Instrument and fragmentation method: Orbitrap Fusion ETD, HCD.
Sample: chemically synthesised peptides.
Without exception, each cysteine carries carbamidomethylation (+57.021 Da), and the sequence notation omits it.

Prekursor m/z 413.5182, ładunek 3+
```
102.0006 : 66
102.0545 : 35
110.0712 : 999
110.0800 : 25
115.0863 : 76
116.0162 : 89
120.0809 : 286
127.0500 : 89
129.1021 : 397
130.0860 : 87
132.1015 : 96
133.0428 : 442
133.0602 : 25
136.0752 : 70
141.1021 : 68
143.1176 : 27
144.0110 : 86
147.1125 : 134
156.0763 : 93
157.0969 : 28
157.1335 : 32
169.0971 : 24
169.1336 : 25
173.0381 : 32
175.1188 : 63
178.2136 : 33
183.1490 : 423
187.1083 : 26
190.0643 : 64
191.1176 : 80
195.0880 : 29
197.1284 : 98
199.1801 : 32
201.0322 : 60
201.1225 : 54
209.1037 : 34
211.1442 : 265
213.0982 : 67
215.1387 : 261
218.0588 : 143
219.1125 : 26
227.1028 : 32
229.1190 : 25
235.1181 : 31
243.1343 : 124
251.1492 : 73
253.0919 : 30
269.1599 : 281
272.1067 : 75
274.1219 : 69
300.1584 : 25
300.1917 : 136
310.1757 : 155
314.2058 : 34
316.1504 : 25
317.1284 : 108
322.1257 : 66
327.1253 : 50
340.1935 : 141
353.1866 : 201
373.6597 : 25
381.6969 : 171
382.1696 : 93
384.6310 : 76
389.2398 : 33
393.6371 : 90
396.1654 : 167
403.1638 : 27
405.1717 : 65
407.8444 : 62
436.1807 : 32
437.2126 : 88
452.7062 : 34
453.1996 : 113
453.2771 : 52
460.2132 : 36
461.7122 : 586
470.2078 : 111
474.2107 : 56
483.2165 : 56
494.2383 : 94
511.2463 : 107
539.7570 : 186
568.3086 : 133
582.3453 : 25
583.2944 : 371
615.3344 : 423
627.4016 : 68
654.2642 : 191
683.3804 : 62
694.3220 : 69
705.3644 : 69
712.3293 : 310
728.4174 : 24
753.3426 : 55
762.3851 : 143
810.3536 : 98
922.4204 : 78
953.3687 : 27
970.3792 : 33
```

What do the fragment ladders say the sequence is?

A neutral mass of 1237.533 Da follows from the precursor at m/z 413.5182 with charge 3+.

y series from the C-terminal end, starting value H2O + H+ (19.018):
y1 132.1015: +113.0837 = L/I
y2 269.1599: +137.0584 = H
y3 340.1935: +71.0336 = A
y4 453.2771: +113.0836 = L/I
y5 568.3086: +115.0315 = D
y6 705.3644: +137.0558 = H
y7 762.3851: +57.0207 = G
y8 922.4204: +160.0353 = C(+57.02)
From: last y ion; to: whole peptide (MH+); difference: 316.12 = a gap that fits C(+57.02) + R (order open)

b series, read from the N-terminus, beginning at a proton (1.007):
b2 218.0588: +217.0515 = a gap that fits C(+57.02) + G (order open)
b3 317.1284: +99.0696 = V
b(n) 970.3792: +653.2508 = an unresolved gap
End of the b ladder to MH+ - H2O: 250.15 = a gap that fits H + L/I (order open)

The steps fix {217.0515}VCGHDLAHL, where a mass stands for residues that they leave open. Each L may be isoleucine.

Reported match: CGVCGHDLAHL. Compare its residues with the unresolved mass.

C(+57.02)G weighs 217.052, for the gap of 217.0515.
Its calculated mass is 1237.533 Da, and the precursor gives 1237.533.

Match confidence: very strong
Annotated peaks:
ion	m/z
y1	132.1015
y2	269.1599
y3	340.1935
y4	453.2771
y5	568.3086
y6	705.3644
y6++	353.1866
y7	762.3851
y7++	381.6969
y8	922.4204
y8++	461.7122
y9++	511.2463
y10++	539.7570
b2	218.0588
b3	317.1284
b7++	393.6371
b9	970.3792
y2-H2O	251.1492
y8-H2O++	452.7062
b7-H2O++	384.6310
a1	133.0428
a2	190.0643
prec-NH3+++	407.8444
int. DLA	300.1584
int. HDLA	437.2126
imm(H)	110.0712